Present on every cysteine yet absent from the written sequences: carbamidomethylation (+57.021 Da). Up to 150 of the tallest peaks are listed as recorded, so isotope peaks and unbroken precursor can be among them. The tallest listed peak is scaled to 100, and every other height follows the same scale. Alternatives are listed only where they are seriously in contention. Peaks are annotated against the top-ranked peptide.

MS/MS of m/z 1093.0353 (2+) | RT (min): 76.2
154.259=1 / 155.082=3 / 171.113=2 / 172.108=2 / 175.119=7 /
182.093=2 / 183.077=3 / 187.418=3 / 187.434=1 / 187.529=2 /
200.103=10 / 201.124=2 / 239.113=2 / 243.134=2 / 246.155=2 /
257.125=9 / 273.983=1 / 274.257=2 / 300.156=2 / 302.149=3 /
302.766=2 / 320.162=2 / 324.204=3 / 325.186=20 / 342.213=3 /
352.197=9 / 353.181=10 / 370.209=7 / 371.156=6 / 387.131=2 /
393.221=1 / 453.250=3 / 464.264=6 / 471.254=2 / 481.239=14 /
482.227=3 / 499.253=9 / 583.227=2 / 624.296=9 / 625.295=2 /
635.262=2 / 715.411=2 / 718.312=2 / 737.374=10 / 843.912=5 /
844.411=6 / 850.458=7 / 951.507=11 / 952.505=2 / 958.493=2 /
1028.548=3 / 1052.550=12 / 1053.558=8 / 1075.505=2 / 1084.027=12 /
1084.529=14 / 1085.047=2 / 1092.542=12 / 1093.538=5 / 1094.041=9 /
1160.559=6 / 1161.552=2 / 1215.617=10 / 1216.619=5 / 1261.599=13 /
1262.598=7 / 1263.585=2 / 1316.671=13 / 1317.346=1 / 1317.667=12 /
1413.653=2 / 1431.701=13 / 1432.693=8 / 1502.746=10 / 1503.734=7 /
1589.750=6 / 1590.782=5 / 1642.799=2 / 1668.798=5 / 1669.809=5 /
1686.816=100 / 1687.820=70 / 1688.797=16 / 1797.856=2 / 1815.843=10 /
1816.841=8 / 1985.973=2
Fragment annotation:
175.119  y1
246.155  y2
393.221  y3
464.264  y4
624.296  y5
737.374  y6
850.458  y7
951.507  y8
1052.550  y9
1215.617  y10
1316.671  y11
1431.701  y12
1502.746  y13
1589.750  y14
1686.816  y15
843.912  y15++
1815.843  y16
1985.973  y18
200.103  b2
257.125  b3
370.209  b4
499.253  b5
1668.798  y15-H2O
1797.856  y16-H2O
182.093  b2-H2O
183.077  b2-NH3
239.113  b3-H2O
352.197  b4-H2O
353.181  b4-NH3
481.239  b5-H2O
482.227  b5-NH3
172.108  a2
342.213  a4
471.254  a5
1084.027  precursor-H2O++
171.113  GL internal
243.134  LE internal
300.156  GLE internal
371.156  PSAD internal
625.295  y5 M+1
844.411  y15++ M+1
952.505  y8 M+1
1053.558  y9 M+1
1084.529  precursor-H2O++ M+1
1216.619  y10 M+1
1317.667  y11 M+1
1432.693  y12 M+1
1669.809  y15-H2O M+1
1687.820  y15 M+1
1816.841  y16 M+1
Putative IDs:
#1 QAGLEPSADTYTTLLCAFAR - firm, 99%
Mods: only the fixed ones | Theoretical neutral mass: 2184.0521 Da | Mass error: +1.8 ppm | Bonds covered: 18 of 19 | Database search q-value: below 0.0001 | Species: Drosophila melanogaster | Residues whose order the peaks leave open: Q1-A2

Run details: Source organism: Drosophila melanogaster. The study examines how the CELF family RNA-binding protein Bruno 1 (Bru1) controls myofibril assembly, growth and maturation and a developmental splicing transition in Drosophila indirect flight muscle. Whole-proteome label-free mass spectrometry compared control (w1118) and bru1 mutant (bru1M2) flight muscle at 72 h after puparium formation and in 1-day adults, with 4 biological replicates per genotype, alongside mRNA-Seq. Conditions of this sample: material: flight muscle. The proteins underwent trypsin digestion. Which instrument and fragmentation? Q Exactive HF and HCD.